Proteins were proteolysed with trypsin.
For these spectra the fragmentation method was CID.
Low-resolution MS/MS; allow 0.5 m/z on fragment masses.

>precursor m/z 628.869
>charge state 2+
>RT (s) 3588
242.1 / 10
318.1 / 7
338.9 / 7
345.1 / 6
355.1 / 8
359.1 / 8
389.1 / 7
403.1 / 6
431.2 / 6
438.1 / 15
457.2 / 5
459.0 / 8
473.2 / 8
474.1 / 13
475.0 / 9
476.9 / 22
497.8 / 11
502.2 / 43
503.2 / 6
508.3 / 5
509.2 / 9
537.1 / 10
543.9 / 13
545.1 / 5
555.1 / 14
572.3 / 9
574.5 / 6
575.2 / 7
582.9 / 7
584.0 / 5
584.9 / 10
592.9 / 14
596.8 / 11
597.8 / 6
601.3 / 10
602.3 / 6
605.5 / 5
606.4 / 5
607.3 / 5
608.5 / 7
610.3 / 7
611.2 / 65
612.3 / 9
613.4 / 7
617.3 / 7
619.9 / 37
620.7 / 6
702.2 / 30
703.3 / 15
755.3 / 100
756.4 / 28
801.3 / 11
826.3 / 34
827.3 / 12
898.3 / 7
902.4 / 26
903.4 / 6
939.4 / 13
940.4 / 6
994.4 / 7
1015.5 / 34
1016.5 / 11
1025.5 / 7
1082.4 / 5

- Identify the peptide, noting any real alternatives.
  1. LQLTVTQQLGR	almost certain

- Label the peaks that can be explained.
  prec-H2O^2+: 619.9
y9: 1015.5
y6: 702.2
y8: 902.4
b4-H2O: 438.1
y6 isotope: 703.3
y7: 801.3
y9 isotope: 1016.5
b2: 242.1
y5: 601.3
y10^2+: 572.3
b3: 355.1
y4: 473.2
b9: 1025.5
y3: 345.1
y8 isotope: 903.4
b10: 1082.4
y9^2+: 508.3

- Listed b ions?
  b2, b3, b9 and b10.

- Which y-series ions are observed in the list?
  y3, y4, y5, y6, y7, y8, y9 and y10.